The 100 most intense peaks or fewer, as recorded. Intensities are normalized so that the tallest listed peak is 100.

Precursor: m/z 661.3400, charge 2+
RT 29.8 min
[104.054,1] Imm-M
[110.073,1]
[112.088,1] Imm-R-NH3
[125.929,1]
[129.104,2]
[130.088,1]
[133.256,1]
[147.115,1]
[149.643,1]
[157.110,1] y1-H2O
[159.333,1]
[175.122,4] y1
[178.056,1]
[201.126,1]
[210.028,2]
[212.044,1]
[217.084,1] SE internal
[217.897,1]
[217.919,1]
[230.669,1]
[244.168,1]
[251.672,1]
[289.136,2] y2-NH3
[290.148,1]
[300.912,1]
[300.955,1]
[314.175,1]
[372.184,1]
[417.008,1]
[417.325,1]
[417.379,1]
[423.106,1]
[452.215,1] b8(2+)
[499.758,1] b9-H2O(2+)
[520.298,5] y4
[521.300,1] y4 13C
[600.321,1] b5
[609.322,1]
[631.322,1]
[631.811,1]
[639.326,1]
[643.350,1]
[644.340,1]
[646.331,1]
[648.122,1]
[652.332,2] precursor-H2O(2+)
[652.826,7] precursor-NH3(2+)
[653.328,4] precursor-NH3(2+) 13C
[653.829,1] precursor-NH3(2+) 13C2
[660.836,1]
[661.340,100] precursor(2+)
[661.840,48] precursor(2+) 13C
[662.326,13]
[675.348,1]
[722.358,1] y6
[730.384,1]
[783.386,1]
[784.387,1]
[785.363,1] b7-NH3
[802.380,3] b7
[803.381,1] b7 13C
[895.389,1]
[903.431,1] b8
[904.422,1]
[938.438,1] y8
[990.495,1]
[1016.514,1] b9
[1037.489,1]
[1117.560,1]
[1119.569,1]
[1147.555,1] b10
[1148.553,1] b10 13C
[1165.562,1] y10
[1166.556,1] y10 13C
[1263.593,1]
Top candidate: RQVSESDTIMR - secure
Mods: none; Chemical formula: C52H92N18O20S; Monoisotopic mass: 1320.6456 Da; Mass error: +15.0 ppm; Intensity explained: 82%; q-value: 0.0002; Protein: Glycosyltransferase family 4 protein (KII88_01755, A0AB35FXD4); Protein's organism: Leuconostoc gelidum

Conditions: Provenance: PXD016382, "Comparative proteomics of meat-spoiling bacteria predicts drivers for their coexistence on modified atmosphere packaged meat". The sample: material: bacterial cells; medium: meat simulation medium; time: exponential growth phase. The peptides come from proteins digested with trypsin. Run on Q Exactive HF-X, fragmented with HCD.